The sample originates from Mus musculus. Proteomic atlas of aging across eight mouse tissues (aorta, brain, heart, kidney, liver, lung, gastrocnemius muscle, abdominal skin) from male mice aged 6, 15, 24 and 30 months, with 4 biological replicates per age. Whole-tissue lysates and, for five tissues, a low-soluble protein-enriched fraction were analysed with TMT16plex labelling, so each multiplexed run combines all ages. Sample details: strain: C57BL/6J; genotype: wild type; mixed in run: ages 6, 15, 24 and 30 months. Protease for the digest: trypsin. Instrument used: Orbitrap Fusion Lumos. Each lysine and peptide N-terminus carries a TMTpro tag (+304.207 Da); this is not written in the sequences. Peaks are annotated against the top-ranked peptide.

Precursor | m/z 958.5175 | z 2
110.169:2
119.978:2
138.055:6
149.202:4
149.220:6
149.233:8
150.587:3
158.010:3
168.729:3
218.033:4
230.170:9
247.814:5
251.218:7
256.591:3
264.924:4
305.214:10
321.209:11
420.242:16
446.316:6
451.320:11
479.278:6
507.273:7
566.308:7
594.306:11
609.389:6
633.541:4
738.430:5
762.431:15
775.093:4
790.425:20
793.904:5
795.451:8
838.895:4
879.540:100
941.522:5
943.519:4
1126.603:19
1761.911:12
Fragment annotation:
451.320  y1
609.389  y3
738.430  y4
795.451  y5
1126.603  y8
420.242  b1
507.273  b2
594.306  b3
790.425  b5
479.278  a2
566.308  a3
762.431  a5
305.214  intact tag
Top hit: DSSPVPSFGEGTK (99%)
Chemical formula: C72[13C]14H136N16[15N]4O28
Theoretical neutral mass: 1915.0184 Da
Precursor error: +1.1 ppm
Explained intensity: 38%
Backbone bonds with an ion: 8 of 12
Source protein: Family with sequence similarity 98, member C (Fam98c, E9PYD1)
Position in protein: 127-139
Stretches of unproven order: P4-V5, P6-F8, G11-T12